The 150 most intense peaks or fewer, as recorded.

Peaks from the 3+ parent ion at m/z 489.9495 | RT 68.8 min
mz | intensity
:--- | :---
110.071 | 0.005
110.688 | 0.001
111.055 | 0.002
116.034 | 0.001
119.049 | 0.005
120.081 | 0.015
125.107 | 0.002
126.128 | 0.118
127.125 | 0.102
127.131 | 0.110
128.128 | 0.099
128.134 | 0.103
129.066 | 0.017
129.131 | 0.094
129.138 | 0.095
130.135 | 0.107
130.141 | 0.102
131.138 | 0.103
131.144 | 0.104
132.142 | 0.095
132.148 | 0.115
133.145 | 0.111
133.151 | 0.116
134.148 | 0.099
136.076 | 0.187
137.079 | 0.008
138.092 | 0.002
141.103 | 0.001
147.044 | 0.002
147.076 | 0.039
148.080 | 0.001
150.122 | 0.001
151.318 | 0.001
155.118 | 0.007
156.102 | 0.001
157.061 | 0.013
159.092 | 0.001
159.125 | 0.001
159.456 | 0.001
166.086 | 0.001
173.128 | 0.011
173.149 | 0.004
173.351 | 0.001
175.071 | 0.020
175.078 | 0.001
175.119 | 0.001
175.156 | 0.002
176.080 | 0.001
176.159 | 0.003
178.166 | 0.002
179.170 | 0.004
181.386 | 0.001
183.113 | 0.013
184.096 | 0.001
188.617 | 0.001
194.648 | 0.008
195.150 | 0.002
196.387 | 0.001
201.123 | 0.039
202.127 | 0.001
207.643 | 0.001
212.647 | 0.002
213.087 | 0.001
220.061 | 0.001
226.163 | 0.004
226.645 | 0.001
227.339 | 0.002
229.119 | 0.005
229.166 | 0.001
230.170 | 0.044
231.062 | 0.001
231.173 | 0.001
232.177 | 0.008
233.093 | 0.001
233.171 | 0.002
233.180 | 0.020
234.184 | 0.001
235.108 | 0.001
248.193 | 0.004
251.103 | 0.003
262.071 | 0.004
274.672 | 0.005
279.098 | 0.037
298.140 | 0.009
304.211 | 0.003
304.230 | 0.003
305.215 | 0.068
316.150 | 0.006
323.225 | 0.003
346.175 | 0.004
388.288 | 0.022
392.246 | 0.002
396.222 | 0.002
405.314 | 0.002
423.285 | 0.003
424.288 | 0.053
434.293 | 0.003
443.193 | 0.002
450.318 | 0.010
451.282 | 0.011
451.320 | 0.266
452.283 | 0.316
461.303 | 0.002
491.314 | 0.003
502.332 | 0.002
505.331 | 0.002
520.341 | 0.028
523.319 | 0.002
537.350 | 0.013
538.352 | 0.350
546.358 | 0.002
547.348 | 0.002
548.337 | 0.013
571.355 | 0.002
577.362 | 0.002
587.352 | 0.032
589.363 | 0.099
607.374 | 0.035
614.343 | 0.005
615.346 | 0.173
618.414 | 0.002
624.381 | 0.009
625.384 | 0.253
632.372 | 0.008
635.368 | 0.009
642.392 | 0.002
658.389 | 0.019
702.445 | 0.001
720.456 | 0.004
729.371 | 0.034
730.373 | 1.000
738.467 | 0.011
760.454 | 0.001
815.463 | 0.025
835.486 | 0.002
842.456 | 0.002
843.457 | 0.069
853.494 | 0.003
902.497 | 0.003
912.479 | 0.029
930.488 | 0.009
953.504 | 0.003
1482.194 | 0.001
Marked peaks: {"451.320": "y1", "226.163": "y1++", "538.352": "y2", "625.384": "y3", "738.467": "y4", "853.494": "y5", "452.283": "b1", "615.346": "b2", "730.373": "b3", "843.457": "b4", "930.488": "b5", "434.293": "y1-NH3", "520.341": "y2-H2O", "607.374": "y3-H2O", "720.456": "y4-H2O", "835.486": "y5-H2O", "912.479": "b5-H2O", "424.288": "a1", "587.352": "a2", "815.463": "a4", "902.497": "a5", "147.076": "int(SS-CO)", "157.061": "int(SS-H2O)", "173.128": "int(LS-CO)", "175.071": "int(SS)", "183.113": "int(LS-H2O)", "201.123": "int(LS)", "229.119": "int(DL)", "251.103": "int(YD-CO)", "279.098": "int(YD)", "298.140": "int(DLS-H2O)", "316.150": "int(DLS)", "120.081": "imm(F)", "136.076": "imm(Y)", "305.215": "cleaved tag", "126.128": "tag reporter", "127.125": "tag reporter", "127.131": "tag reporter", "128.128": "tag reporter", "128.134": "tag reporter", "129.131": "tag reporter", "129.138": "tag reporter", "130.135": "tag reporter", "130.141": "tag reporter", "131.138": "tag reporter", "131.144": "tag reporter", "132.142": "tag reporter", "132.148": "tag reporter", "133.145": "tag reporter", "133.151": "tag reporter", "134.148": "tag reporter", "137.079": "imm(Y) isotope", "148.080": "int(SS-CO) isotope", "202.127": "int(LS) isotope"}
Best hit: [TMTpro]-FYDLSSK[TMTpro]
Match confidence: 99%
Alternative assignments: nothing close
Elemental formula: C56[13C]14H108N10[15N]4O19
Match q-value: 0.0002
Protein's organism: Rattus norvegicus
Residues whose order the peaks leave open: none

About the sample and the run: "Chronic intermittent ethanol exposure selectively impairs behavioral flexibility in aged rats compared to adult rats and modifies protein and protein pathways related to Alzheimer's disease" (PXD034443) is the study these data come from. This one is from Rattus norvegicus. Sample conditions: material: hippocampus; time: young adult (8 weeks old at start); tmt mix: ethanol gavage and water gavage rats; fraction: 12. Proteolysis: trypsin. The mass spectrometer used for acquisition was Q Exactive HF.